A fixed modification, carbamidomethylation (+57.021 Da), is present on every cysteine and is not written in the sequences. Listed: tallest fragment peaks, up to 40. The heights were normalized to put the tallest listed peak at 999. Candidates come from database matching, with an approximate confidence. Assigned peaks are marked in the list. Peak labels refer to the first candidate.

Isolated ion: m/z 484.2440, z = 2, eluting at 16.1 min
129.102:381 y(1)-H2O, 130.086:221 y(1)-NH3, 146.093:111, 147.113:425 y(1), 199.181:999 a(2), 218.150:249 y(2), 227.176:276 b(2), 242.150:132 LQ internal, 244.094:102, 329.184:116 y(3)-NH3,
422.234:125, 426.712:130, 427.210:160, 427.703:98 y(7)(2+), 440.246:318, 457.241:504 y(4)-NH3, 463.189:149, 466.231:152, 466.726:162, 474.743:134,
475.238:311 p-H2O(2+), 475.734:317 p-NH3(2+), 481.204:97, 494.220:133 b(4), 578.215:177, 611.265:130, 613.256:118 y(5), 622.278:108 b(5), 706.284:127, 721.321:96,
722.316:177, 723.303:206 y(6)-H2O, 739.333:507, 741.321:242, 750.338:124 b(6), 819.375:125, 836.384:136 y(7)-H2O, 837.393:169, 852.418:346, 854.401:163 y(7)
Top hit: ILQDQQAK and an aluminium ion in place of three protons (+23.958 Da), position not fixed by the fragments
Confidence: 90%
Alternative assignments: n/a
Precursor neutral mass: 966.473 Da

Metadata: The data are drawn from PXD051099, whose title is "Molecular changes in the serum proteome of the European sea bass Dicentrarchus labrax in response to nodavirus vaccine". Taxonomy: Dicentrarchus labrax. The sample: material: blood serum. Protease for the digest: trypsin. These spectra were measured on Orbitrap Exploris 480.